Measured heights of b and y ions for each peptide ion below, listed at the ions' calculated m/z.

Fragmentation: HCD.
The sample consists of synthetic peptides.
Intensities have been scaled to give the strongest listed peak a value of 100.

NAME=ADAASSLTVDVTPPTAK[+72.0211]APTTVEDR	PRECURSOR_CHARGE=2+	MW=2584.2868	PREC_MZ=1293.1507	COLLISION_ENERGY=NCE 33
175.119;16 "y1"
187.071;3 "b2"
258.108;13 "b3"
290.146;7 "y2"
329.146;6 "b4"
416.178;5 "b5"
419.188;7 "y3"
503.210;4 "b6"
518.257;2 "y4"
616.294;4 "b7"
619.305;4 "y5"
717.341;5 "b8"
727.878;11 "y13 2+"
817.405;29 "y7"
888.442;16 "y8"
931.437;3 "b10"
1088.558;11 "y9"
1159.595;9 "y10"
1260.643;2 "y11"
1357.696;7 "y12"
1454.749;100 "y13"
1555.796;26 "y14"
1654.865;12 "y15"
1769.892;17 "y16"
1868.960;5 "y17"
1970.008;5 "y18"

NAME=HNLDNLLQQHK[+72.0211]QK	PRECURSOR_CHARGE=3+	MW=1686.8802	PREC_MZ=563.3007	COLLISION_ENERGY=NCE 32
138.089;1 "y2 2+"
147.113;100 "y1"
240.614;3 "b4 2+"
252.109;64 "b2"
275.171;8 "y2"
297.635;4 "b5 2+"
306.677;14 "y4 2+"
354.177;13 "b6 2+"
365.193;10 "b3"
410.719;2 "b7 2+"
434.735;8 "y6 2+"
474.749;2 "b8 2+"
475.287;26 "y3"
480.220;19 "b4"
491.277;5 "y7 2+"
547.819;4 "y8 2+"
594.263;86 "b5"
604.841;5 "y9 2+"
607.307;3 "b10 2+"
612.346;25 "y4"
662.354;15 "y10 2+"
707.347;74 "b6"
718.896;15 "y11 2+"
740.405;21 "y5"
771.395;4 "b12 2+"
775.918;14 "y12 2+"
820.431;22 "b7"
868.464;52 "y6"
948.490;3 "b8"
981.548;14 "y7"
1076.548;5 "b9"
1094.632;2 "y8"
1208.675;1 "y9"

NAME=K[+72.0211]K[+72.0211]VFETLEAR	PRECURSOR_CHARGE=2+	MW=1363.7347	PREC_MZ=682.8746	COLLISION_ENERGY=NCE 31
175.119;23 "y1"
246.156;37 "y2"
375.199;7 "y3"
401.239;67 "b2"
433.224;1 "y7 2+"
488.283;7 "y4"
500.308;40 "b3"
589.330;31 "y5"
647.376;3 "b4"
718.373;26 "y6"
865.441;85 "y7"
877.467;3 "b6"
964.510;100 "y8"
1119.593;1 "b8"
1164.626;17 "y9"

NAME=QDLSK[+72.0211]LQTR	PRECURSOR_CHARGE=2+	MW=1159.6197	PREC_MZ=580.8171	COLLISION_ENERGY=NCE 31
175.119;77 "y1"
244.093;37 "b2"
276.167;33 "y2"
357.177;11 "b3"
359.216;25 "y5 2+"
379.208;4 "b6 2+"
402.732;7 "y6 2+"
404.225;52 "y3"
444.209;6 "b4"
459.274;14 "y7 2+"
517.309;100 "y4"
644.325;1 "b5"
717.425;46 "y5"
757.409;1 "b6"
804.457;99 "y6"
917.541;45 "y7"
1032.568;25 "y8"

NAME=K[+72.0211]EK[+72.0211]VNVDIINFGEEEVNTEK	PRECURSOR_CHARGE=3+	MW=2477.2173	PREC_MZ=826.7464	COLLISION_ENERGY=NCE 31
147.113;15 "y1"
246.127;1 "y4 2+"
265.645;1 "b3 2+"
276.155;9 "y2"
330.166;22 "b2"
372.200;9 "b5 2+"
377.203;21 "y3"
421.735;26 "b6 2+"
479.248;19 "b7 2+"
491.246;46 "y4"
530.282;64 "b3"
535.790;11 "b8 2+"
590.314;29 "y5"
591.270;6 "y10 2+"
592.332;6 "b9 2+"
629.350;50 "b4"
649.354;1 "b10 2+"
719.357;27 "y6"
722.888;2 "b11 2+"
743.393;41 "b5"
751.398;6 "b12 2+"
761.375;3 "y13 2+"
818.889;2 "y14 2+"
842.462;26 "b6"
848.400;25 "y7"
944.962;2 "b15 2+"
957.489;100 "b7"
977.442;15 "y8"
994.497;2 "b16 2+"
1034.464;85 "y9"
1070.573;38 "b8"
1166.563;1 "b19 2+"
1181.532;40 "y10"
1183.657;5 "b9"
1295.575;38 "y11"
1297.700;2 "b10"
1408.659;5 "y12"
1636.770;1 "y14"
1849.881;1 "y16"

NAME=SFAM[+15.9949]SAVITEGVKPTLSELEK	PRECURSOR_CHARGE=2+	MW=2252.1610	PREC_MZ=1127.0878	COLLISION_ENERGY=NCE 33
147.113;14 "y1"
235.108;12 "b2"
276.155;15 "y2"
306.145;42 "b3"
389.239;13 "y3"
453.180;15 "b4"
605.314;13 "y5"
611.249;23 "b6"
710.318;19 "b7"
718.398;13 "y6"
772.432;7 "y14 2+"
916.499;100 "y8"
1044.594;36 "y9"
1143.662;7 "y10"
1200.683;46 "y11"
1329.726;21 "y12"
1430.774;79 "y13"
1543.858;71 "y14"
1642.926;24 "y15"